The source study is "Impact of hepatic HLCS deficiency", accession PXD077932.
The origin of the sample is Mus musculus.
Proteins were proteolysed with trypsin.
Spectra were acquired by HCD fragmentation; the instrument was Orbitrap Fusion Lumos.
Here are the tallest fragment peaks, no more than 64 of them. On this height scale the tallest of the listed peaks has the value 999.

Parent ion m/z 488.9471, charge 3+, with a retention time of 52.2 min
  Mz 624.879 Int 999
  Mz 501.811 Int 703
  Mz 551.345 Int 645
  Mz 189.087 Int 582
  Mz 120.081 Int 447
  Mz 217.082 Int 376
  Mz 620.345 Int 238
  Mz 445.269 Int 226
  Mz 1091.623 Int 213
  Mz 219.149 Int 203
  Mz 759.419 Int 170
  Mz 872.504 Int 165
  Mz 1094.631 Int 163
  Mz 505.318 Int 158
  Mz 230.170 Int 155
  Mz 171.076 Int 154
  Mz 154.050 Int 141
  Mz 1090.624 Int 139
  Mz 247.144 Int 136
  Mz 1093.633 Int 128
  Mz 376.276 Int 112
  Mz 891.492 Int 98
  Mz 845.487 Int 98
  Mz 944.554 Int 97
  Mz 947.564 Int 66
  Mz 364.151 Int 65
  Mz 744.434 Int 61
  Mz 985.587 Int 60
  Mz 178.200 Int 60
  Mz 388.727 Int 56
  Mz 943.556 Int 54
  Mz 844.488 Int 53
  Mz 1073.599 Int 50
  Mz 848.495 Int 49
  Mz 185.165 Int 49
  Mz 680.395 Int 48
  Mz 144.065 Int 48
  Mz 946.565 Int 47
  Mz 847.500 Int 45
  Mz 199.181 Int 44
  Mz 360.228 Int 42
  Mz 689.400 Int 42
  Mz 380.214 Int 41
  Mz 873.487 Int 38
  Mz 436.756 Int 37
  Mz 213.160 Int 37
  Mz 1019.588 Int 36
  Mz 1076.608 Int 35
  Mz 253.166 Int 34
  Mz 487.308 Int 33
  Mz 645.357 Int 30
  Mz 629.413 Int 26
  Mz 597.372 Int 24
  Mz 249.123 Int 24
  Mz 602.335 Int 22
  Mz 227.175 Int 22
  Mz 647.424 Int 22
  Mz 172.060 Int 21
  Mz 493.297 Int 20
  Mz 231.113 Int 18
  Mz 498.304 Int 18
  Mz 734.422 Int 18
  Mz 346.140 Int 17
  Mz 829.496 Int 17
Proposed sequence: SEFVILRDEK[TMT6plex] 99%
Chemical formula: C63[13C]4H110N15[15N]O20 | Calculated mass: 1463.8187 Da | Share of listed intensity explained: 75% | Backbone bonds with an ion: 8 of 9 | Species: Mus musculus | Observed mass: 1463.819 Da | Order taken from the database: S1-E2
Assigned peaks: 120.08 is immonium F, 185.17 is int. VI-CO, 189.09 is a2, 199.18 is int. IL-CO, 213.16 is int. VI, 217.08 is b2, 219.15 is int. FV-CO, 227.18 is int. IL, 230.17 is tag ion, 247.14 is int. FV, 253.17 is y2^2, 346.14 is b3-H2O, 360.23 is int. FVI, 364.15 is b3, 376.28 is y1, 380.21 is y4-NH3^2, 388.73 is y4^2, 436.76 is y5-NH3^2, 445.27 is y5^2, 487.31 is y2-H2O, 493.30 is y6-NH3^2, 498.30 is int. ILRD, 501.81 is y6^2, 505.32 is y2, 551.35 is y7^2, 602.34 is y3-H2O, 620.35 is y3, 624.88 is y8^2, 680.40 is y9-H2O^2, 759.42 is y4-NH3, 845.49 is b7, 872.50 is y5-NH3, 985.59 is y6-NH3